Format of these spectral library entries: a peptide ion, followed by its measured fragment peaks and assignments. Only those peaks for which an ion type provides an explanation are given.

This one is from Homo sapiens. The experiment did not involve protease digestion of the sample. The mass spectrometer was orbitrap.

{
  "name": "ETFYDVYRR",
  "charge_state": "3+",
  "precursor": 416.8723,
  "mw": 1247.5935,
  "peakList": [[1119.561, 12, "y8"], [1018.511, 87, "y7"], [871.451, 100, "y6"], [854.414, 5, "y6-NH3"], [708.381, 38, "y5"], [691.350, 8, "y5-NH3"], [593.353, 44, "y4"], [576.328, 5, "y4-NH3"], [551.279, 1, "y8-H2O^2+"], [494.283, 2, "y3"], [477.257, 6, "y3-NH3"], [426.168, 2, "internal-FYD"], [288.667, 1, "y4-NH3^2+"], [279.097, 2, "internal-YD"], [247.646, 1, "y3^2+"], [213.087, 4, "b2-H2O"], [203.103, 5, "a2"], [175.120, 8, "y1"], [136.076, 16, "imm. Y"], [120.081, 53, "imm. F"], [112.087, 3, "imm. R-NH3"]]
}
Confidence: very high, 99%

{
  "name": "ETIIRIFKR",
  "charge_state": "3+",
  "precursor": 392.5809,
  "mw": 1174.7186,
  "peakList": [[1046.683, 20, "y8"], [1028.673, 1, "y8-H2O"], [945.637, 63, "y7"], [832.550, 100, "y6"], [815.519, 11, "y6-NH3"], [719.467, 50, "y5"], [595.355, 5, "b5-H2O"], [563.368, 6, "y4"], [545.356, 3, "y4-H2O"], [515.332, 1, "y8-NH3^2+"], [464.812, 4, "y7-NH3^2+"], [450.284, 7, "y3"], [383.274, 2, "internal-IIR"], [326.170, 1, "b3-H2O"], [315.884, 4, "y7^3+"], [303.214, 5, "y2"], [298.180, 3, "b5-H2O^2+"], [278.188, 1, "y6^3+"], [270.192, 2, "internal-IR"], [242.197, 1, "internal-IR-CO"], [213.087, 4, "b2-H2O"], [203.103, 2, "a2"], [175.119, 17, "y1"], [120.081, 4, "imm. F"], [112.087, 3, "imm. R-NH3"], [102.056, 4, "a1"], [86.097, 49, "imm. L/I"], [84.082, 1, "imm. K-NH3"], [84.045, 7, "imm. E-H2O"]]
}
Confidence: very high, 99%

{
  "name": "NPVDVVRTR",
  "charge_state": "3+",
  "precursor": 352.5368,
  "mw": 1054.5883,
  "peakList": [[941.553, 100, "y8"], [844.501, 86, "y7"], [745.431, 65, "y6"], [728.405, 16, "y6-NH3"], [630.404, 74, "y5"], [531.336, 49, "y4"], [514.309, 4, "y4-NH3"], [415.244, 3, "y3-NH3"], [413.744, 4, "y7-H2O^2+"], [364.215, 2, "y6-H2O^2+"], [294.146, 2, "b3-NH3"], [276.167, 5, "y2"], [216.638, 14, "y3^2+"], [197.129, 2, "internal-PV"], [175.120, 8, "y1"], [169.134, 8, "internal-PV-CO"], [87.056, 14, "a1"], [74.060, 5, "imm. T"]]
}
Confidence: very high, 99%

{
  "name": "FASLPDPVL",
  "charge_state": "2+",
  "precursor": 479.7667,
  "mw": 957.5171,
  "peakList": [[710.355, 5, "b7-H2O"], [631.311, 42, "b6"], [613.304, 10, "b6-H2O"], [540.304, 4, "y5"], [516.281, 4, "b5"], [419.231, 19, "b4"], [409.209, 8, "internal-PDPV"], [401.220, 34, "b4-H2O"], [391.236, 10, "a4"], [328.224, 11, "y3"], [326.170, 3, "internal-LPD"], [312.158, 1, "internal-DPV"], [310.141, 7, "internal-PDP"], [306.146, 17, "b3"], [288.135, 15, "b3-H2O"], [231.172, 6, "y2"], [219.113, 18, "b2"], [213.088, 16, "internal-PD"], [201.125, 2, "internal-SL"], [197.129, 11, "internal-PV"], [191.119, 15, "a2"], [185.093, 4, "internal-PD-CO"], [173.129, 3, "internal-SL-CO"], [169.134, 17, "internal-PV-CO"], [132.102, 33, "y1"], [120.081, 25, "imm. F"], [86.097, 49, "imm. L/I"], [72.082, 61, "imm. V"], [70.064, 100, "imm. P"]]
}
Confidence: very high, 99%

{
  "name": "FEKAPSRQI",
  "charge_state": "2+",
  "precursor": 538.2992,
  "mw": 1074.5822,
  "peakList": [[928.506, 2, "y8"], [910.509, 5, "y8-H2O"], [799.480, 58, "y7"], [782.449, 6, "y7-NH3"], [671.387, 56, "y6"], [600.349, 100, "y5"], [583.322, 1, "y5-NH3"], [503.293, 3, "y4"], [476.252, 19, "b4"], [464.762, 3, "y8^2+"], [458.240, 8, "b4-H2O"], [405.212, 3, "b3"], [341.192, 2, "internal-PSR"], [329.181, 3, "internal-EKA"], [311.171, 2, "internal-EKA-H2O"], [277.118, 9, "b2"], [258.146, 1, "internal-EK"], [249.124, 19, "a2"], [240.136, 7, "internal-EK-H2O"], [200.140, 3, "internal-KA"], [132.102, 2, "y1"], [120.081, 18, "imm. F"], [102.055, 3, "imm. E"], [101.072, 2, "imm. Q"], [86.097, 13, "imm. L/I"], [84.082, 13, "imm. K-NH3"], [84.045, 2, "imm. E-H2O"]]
}
Confidence: very high, 99%

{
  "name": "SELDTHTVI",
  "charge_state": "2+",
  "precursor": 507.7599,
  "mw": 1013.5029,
  "peakList": [[865.403, 2, "b8-H2O"], [798.435, 22, "y7"], [784.349, 10, "b7"], [780.426, 14, "y7-H2O"], [766.336, 10, "b7-H2O"], [685.349, 9, "y6"], [683.301, 2, "b6"], [667.342, 22, "y6-H2O"], [570.327, 9, "y5"], [552.318, 6, "y5-H2O"], [469.275, 5, "y4"], [467.228, 9, "internal-LDTH"], [455.191, 10, "internal-DTHT"], [451.265, 4, "y4-H2O"], [439.231, 8, "internal-THTV"], [392.678, 2, "b7^2+"], [354.141, 5, "internal-DTH"], [340.161, 6, "internal-THT"], [330.167, 2, "b3"], [322.152, 4, "internal-THT-H2O"], [239.115, 14, "internal-TH"], [217.082, 87, "b2"], [201.123, 4, "internal-TV"], [199.072, 4, "b2-H2O"], [189.087, 100, "a2"], [173.129, 3, "internal-TV-CO"], [132.102, 23, "y1"], [110.072, 10, "imm. H"], [102.056, 3, "imm. E"], [86.097, 49, "imm. L/I"], [72.082, 18, "imm. V"]]
}
Confidence: very high, 99%